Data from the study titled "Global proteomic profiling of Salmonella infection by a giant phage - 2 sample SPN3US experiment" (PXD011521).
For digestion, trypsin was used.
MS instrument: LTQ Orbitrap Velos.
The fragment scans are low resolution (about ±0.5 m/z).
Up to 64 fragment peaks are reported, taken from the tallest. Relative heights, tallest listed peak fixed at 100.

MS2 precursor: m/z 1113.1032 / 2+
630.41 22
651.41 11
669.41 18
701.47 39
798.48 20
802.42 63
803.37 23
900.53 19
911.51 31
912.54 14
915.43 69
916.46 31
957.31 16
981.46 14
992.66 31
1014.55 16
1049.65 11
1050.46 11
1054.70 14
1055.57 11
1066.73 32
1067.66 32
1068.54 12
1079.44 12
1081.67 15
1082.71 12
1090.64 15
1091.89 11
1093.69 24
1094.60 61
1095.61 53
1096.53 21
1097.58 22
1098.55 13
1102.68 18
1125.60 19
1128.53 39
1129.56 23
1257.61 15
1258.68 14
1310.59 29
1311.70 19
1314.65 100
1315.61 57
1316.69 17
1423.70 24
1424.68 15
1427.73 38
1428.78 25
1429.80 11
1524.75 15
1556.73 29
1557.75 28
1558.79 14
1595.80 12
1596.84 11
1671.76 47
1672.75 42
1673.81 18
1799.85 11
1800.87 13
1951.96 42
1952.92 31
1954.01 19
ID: LQALKDELGENVLTAQLDVR (99%)
PTMs: none
Calculated monoisotopic mass: 2224.2063 Da
Error: -6.5 ppm
Cleavages seen: 14 of 19
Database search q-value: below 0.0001
Observed mass: 2224.192 Da
Residues the ladder does not order: L1-Q2, A3-L4, Q16-D18, V19-R20
Assigned peaks:
  630.41 y5
  651.41 b6-H2O
  669.41 b6
  701.47 y6
  798.48 b7 or b15++
  802.42 y7
  803.37 y7 M+1
  900.53 y16++
  911.51 b8
  912.54 b8 M+1
  915.43 y8
  916.46 y8 M+1
  992.66 y18++
  1014.55 y9
  1079.44 b10-H2O
  1097.58 b10
  1098.55 b10 M+1
  1128.53 y10
  1129.56 y10 M+1
  1257.61 y11
  1258.68 y11 M+1
  1310.59 b12
  1311.70 b12 M+1
  1314.65 y12
  1315.61 y12 M+1
  1423.70 b13
  1424.68 b13 M+1
  1427.73 y13
  1428.78 y13 M+1
  1524.75 b14
  1556.73 y14
  1557.75 y14 M+1
  1595.80 b15
  1596.84 b15 M+1
  1671.76 y15
  1672.75 y15 M+1
  1799.85 y16
  1800.87 y16 M+1
  1951.96 b18
  1952.92 b18 M+1